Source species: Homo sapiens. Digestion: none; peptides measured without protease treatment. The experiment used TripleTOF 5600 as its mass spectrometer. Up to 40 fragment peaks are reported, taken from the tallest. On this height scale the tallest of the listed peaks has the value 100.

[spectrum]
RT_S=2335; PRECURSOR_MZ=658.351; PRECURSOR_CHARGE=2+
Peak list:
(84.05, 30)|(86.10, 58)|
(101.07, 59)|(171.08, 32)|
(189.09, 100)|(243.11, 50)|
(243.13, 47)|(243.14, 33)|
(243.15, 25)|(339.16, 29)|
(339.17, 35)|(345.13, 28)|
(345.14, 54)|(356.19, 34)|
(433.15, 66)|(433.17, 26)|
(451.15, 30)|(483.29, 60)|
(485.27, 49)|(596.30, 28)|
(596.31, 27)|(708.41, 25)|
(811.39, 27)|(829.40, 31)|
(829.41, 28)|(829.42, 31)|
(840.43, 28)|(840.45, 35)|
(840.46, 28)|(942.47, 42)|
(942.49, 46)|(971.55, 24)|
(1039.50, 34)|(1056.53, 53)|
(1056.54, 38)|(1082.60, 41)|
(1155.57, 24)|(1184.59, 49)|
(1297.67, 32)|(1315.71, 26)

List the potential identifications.
* SEQLNKEINQL - 99%

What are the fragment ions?
86.10 is imm L/I | 189.09 is a2 | 243.14 is y2-NH3 | 345.14 is b3 | 356.19 is y3-H2O | 485.27 is LNKE internal | 811.39 is b7-H2O | 829.41 is b7 | 840.46 is y7-H2O | 942.49 is b8 | 971.55 is y8 | 1039.50 is b9-NH3 | 1056.53 is b9 | 1082.60 is y9-NH3 | 1184.59 is b10

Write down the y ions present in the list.
y8.